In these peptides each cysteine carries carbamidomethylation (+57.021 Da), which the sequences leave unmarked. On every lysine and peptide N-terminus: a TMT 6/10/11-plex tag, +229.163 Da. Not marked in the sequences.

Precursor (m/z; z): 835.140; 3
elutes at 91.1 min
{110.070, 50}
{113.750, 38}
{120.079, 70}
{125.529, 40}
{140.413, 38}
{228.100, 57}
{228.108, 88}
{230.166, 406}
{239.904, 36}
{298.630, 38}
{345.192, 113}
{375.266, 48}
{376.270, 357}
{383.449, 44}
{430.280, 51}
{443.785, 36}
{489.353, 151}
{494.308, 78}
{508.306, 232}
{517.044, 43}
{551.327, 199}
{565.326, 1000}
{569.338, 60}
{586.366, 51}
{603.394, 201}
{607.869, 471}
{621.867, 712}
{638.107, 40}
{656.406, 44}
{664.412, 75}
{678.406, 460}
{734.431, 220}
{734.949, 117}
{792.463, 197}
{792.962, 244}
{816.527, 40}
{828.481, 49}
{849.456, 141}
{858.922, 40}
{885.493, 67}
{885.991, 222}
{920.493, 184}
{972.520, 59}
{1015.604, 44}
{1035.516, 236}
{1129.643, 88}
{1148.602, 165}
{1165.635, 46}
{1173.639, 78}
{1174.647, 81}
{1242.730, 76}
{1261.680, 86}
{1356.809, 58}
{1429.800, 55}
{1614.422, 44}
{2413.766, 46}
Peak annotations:
b6(2+)	565.326
b7(2+)	621.867
b8(2+)	678.406
intact tag	230.166
y1	376.270
b10(2+) M+1	792.962
y7	1035.516
b5(2+)	508.306
y4	734.431
y3	603.394
b10(2+)	792.463
y6	920.493
y8	1148.602
y2	489.353
y5	849.456
b9(2+)	734.949
b1	345.192
b6	1129.643
y9	1261.680
b7	1242.730
b12(2+)	885.493
a2	430.280
y3-NH3	586.366
b5	1015.604
b4(2+)	443.785
Peptide candidates: {"DLKAENLLLDADMNIK": "secure"}
Chemical formula: C102[13C]12H194N23[15N]3O33S
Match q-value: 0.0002
Order not fixed by the main ion series: L2-A4

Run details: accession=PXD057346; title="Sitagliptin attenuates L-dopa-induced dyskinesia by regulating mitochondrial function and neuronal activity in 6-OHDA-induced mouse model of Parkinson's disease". The biological material was derived from Mus musculus. The sample: run type: fraction series; material: striatum; mixed conditions: vehicle + L-dopa and sitagliptin + L-dopa; fraction: fraction 03. Proteolysis was carried out with trypsin. Acquisition details: instrument Orbitrap Exploris 240, fragmentation HCD.